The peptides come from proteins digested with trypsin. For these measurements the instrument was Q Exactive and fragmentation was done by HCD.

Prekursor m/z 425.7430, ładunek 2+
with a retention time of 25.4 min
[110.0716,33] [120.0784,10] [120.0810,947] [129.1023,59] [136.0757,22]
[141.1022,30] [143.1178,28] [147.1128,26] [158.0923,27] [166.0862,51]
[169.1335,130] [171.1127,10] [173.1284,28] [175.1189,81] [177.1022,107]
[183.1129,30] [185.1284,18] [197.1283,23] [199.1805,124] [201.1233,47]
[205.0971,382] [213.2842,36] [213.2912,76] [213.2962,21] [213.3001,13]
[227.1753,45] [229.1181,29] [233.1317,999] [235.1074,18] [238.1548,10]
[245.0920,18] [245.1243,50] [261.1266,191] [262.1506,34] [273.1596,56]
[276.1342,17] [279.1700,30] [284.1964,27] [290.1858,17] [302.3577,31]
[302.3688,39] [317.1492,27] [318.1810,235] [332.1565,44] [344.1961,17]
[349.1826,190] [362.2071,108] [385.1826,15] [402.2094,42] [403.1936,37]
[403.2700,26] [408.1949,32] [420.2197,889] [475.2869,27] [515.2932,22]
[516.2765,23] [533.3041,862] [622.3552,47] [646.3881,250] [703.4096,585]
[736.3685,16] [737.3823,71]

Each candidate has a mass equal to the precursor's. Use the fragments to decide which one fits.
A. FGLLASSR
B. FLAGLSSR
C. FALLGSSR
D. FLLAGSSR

Which one? A, FGLLASSR.

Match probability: 99%
Fragment ions:
  175.1189 y1
  262.1506 y2
  349.1826 y3
  420.2197 y4
  533.3041 y5
  646.3881 y6
  703.4096 y7
  205.0971 b2
  318.1810 b3
  158.0923 y1-NH3
  245.1243 y2-NH3
  332.1565 y3-NH3
  402.2094 y4-H2O
  403.1936 y4-NH3
  515.2932 y5-H2O
  516.2765 y5-NH3
  177.1022 a2
  290.1858 a3
  143.1178 GL-CO internal
  171.1127 GL internal
  185.1284 LA internal
  199.1805 LL-CO internal
  227.1753 LL internal
  284.1964 GLL internal
  120.0810 imm F